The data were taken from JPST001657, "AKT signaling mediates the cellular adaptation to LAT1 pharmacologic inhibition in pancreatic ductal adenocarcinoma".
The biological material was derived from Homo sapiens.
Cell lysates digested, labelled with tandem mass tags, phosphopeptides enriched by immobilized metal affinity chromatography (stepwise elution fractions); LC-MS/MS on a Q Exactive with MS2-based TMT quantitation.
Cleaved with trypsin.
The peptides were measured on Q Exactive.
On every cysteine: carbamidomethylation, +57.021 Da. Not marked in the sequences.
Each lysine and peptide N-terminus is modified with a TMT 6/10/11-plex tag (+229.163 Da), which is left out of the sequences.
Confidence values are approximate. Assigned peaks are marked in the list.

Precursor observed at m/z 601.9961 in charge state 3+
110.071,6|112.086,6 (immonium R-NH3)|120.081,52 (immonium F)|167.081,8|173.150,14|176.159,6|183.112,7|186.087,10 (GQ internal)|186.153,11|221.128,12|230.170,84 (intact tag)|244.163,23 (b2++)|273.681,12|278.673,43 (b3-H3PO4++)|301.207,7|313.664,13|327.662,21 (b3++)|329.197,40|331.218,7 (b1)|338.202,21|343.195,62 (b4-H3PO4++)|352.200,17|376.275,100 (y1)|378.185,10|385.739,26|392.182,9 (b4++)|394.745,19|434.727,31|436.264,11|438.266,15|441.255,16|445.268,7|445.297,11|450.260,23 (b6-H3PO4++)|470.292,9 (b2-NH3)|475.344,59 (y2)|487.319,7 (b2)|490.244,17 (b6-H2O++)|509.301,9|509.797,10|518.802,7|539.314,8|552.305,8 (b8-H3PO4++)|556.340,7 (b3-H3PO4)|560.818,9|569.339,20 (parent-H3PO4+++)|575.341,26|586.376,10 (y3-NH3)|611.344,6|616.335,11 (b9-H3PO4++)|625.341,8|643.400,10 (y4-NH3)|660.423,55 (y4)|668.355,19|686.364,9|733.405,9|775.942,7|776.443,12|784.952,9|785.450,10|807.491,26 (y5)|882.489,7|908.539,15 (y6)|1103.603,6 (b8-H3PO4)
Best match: TRS[+79.9663]EITFGQVK, probability 99%
Modified residues: phosphorylation on S3
Elemental formula: C71[13C]8H133N18[15N]2O25P
Calculated mass: 1802.9697 Da
Explained intensity: 59%
Cleavages seen: 9 of 10
Protein's organism: Homo sapiens
Observed mass: 1802.966 Da
Residues whose order the peaks leave open: G8-Q9